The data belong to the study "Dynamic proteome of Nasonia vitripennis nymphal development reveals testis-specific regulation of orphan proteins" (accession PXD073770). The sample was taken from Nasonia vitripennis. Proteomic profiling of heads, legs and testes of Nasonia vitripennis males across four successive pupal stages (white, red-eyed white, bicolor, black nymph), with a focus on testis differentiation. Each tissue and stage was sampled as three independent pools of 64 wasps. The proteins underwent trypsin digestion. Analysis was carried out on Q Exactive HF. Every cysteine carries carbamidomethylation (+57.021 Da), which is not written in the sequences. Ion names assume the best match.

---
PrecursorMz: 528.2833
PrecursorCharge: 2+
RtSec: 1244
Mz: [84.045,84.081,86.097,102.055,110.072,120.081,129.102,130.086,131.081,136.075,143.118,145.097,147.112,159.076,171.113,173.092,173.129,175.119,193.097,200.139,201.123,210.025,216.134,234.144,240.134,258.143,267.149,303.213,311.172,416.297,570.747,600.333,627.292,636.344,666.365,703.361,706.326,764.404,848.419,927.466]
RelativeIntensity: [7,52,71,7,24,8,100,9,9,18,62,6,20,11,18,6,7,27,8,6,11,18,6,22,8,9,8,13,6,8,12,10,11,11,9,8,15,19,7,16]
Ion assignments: y1 = 175.119, y5 = 636.344, y6 = 764.404, y7 = 927.466, immonium Q-NH3 = 84.045, immonium K-NH3 = 84.081, immonium L/I = 86.097, immonium Y = 136.075
First choice: KYQAYLNR
Est. probability: 99%
Alternative assignments: none found
Mods: none
Bond coverage: 4 of 7
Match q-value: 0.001